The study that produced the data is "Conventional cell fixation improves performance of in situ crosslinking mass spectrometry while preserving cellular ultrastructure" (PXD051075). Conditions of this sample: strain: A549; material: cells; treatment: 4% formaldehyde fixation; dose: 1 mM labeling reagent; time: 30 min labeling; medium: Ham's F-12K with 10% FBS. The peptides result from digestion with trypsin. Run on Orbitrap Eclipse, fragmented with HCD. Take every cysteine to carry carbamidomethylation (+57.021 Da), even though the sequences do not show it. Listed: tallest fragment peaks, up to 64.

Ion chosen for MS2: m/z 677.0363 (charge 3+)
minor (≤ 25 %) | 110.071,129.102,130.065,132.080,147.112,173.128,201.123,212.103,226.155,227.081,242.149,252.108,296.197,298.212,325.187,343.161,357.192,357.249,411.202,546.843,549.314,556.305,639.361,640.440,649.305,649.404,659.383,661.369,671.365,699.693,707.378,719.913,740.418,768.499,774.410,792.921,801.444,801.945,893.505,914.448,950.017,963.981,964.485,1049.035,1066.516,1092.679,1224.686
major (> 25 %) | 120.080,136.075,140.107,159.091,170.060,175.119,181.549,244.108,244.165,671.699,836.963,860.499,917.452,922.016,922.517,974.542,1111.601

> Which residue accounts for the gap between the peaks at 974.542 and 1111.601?
The separation is 137.059, consistent with histidine (H) at residue mass 137.059.

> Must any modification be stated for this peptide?
No, none to report.

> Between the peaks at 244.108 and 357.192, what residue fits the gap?
The gap equals 113.084 and corresponds to leucine or isoleucine (L/I), which has a residue mass of 113.084.

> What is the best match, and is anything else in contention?
1) WGLAYTLLHNPTLQVFR, 0.99

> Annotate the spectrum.
175.119 y(1)
549.314 y(4)
860.499 y(7)
974.542 y(8)
1111.601 y(9)
556.305 y(9)^2+
1224.686 y(10)
719.913 y(12)^2+
801.444 y(13)^2+
836.963 y(14)^2+
893.505 y(15)^2+
922.016 y(16)^2+
244.108 b(2)
357.192 b(3)
671.365 prec-NH3^3+
212.103 int. NP
242.149 int. LQ
252.108 int. HN
110.071 imm. H
120.080 imm. F
136.075 imm. Y
159.091 imm. W
671.699 prec-NH3^3+ isotope
801.945 y(13)^2+ isotope
922.517 y(16)^2+ isotope